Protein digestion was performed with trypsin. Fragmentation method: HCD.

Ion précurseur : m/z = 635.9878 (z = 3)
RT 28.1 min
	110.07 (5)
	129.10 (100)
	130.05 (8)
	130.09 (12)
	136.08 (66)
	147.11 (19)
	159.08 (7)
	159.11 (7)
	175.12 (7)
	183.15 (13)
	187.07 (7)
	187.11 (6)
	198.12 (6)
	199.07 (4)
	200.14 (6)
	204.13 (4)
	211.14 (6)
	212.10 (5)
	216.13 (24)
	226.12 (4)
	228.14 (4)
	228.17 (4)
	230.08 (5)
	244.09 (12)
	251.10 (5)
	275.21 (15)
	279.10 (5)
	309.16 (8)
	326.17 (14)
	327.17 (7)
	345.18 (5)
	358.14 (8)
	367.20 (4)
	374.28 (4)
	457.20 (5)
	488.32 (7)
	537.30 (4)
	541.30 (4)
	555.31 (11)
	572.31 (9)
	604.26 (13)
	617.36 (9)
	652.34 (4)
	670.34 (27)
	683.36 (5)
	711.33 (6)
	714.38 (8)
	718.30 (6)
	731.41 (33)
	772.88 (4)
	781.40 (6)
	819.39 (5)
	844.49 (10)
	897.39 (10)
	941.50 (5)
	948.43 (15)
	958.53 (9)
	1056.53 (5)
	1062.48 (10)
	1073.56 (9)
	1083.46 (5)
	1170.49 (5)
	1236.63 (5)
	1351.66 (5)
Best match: (+42.01)-SSKPLDYDNLNENVKK
ID confidence: 0.99
PTMs: acetylation on the N-terminus; Calculated monoisotopic mass: 1904.9480 Da; Bond coverage: 13 of 15; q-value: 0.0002; Measured neutral mass: 1904.942 Da; Residues whose order the peaks leave open: S2-K3, P4-L5
Ions assigned:
y1-H2O 129.10
b1 130.05
y1-NH3 130.09
imm(Y) 136.08
y1 147.11
internal-PL-CO 183.15
internal-SK-H2O 198.12
b2-H2O 199.07
internal-NL-CO 200.14
internal-PL 211.14
internal-SK 216.13
internal-NL 228.14
internal-VK 228.17
internal-DN 230.08
internal-NE 244.09
internal-DY-CO 251.10
y2 275.21
internal-DY 279.10
internal-PLD 326.17
b3-H2O 327.17
b3 345.18
internal-NEN 358.14
y3 374.28
internal-DNLN 457.20
y4 488.32
b5-H2O 537.30
internal-PLDYD 604.26
y5 617.36
b6-H2O 652.34
b6 670.34
y6-NH3 714.38
internal-PLDYDN 718.30
y6 731.41
y13-NH3^2 772.88
y13^2 781.40
y7 844.49
y8-NH3 941.50
b8 948.43
y8 958.53
y9-NH3 1056.53
b9 1062.48
y9 1073.56
y10 1236.63
y11 1351.66